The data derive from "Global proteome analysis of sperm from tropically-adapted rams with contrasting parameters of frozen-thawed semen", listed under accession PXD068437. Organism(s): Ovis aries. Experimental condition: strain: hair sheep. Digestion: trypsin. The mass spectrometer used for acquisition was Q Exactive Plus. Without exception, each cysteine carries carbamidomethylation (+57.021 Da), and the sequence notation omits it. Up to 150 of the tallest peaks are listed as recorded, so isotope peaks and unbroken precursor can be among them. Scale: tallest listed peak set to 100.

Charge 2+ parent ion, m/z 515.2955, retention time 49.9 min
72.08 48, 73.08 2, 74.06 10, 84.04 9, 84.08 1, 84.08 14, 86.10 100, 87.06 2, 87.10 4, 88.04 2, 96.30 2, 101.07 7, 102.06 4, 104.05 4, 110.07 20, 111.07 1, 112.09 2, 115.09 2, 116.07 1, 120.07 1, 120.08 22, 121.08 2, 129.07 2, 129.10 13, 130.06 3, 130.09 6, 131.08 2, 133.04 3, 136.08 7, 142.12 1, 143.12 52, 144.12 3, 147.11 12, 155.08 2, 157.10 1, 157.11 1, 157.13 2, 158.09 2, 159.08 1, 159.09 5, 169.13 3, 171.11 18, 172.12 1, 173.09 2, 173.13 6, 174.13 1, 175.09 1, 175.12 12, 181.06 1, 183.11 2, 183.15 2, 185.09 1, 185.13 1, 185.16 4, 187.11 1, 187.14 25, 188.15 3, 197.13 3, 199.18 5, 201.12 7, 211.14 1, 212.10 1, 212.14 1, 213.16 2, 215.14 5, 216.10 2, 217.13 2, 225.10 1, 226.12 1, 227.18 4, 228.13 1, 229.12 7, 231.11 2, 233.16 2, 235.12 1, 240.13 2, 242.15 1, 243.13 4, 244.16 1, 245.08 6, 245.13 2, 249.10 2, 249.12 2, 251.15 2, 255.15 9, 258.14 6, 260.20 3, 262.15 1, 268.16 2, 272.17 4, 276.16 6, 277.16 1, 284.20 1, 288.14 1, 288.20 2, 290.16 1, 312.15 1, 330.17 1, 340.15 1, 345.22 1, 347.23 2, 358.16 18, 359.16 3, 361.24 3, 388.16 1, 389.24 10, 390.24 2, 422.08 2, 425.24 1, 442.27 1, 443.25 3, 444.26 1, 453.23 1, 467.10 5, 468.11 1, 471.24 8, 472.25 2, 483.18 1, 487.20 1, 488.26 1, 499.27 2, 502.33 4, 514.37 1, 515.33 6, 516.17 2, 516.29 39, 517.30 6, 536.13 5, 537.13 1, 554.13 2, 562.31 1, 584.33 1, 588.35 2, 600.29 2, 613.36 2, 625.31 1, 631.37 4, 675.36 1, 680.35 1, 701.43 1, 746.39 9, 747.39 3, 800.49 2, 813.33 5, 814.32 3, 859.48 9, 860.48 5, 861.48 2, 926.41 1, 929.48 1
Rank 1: AVLDEILEK
Match probability: 99%
Calculated monoisotopic mass: 1028.5754 Da
Precursor mass error: +1.0 ppm
Explained intensity: 55%
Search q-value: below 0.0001
Measured neutral mass: 1028.576 Da
Ions assigned: 72.08 [Imm-V], 73.08 [Imm-V 13C], 84.04 [Imm-E-H2O], 84.08 [Imm-K-NH3], 86.10 [Imm-L/I], 87.10 [Imm-L/I 13C], 88.04 [Imm-D], 102.06 [Imm-E], 129.10 [y1-H2O], 130.09 [y1-NH3], 143.12 [a2], 144.12 [a2 13C], 147.11 [y1], 171.11 [b2], 172.12 [b2 13C], 185.16 [VL-CO internal], 199.18 [IL-CO internal], 201.12 [LD-CO internal], 213.16 [VL internal], 215.14 [EI-CO internal], 227.18 [IL internal], 229.12 [LD internal], 243.13 [EI internal], 245.08 [DE internal], 258.14 [y2-H2O], 276.16 [y2], 277.16 [y2 13C], 284.20 [b3], 340.15 [LDE-H2O internal], 358.16 [LDE internal], 359.16 [LDE internal 13C], 389.24 [y3], 390.24 [y3 13C], 471.24 [LDEI internal], 472.25 [LDEI internal 13C], 502.33 [y4], 613.36 [y5-H2O], 631.37 [y5], 746.39 [y6], 747.39 [y6 13C], 859.48 [y7], 860.48 [y7 13C]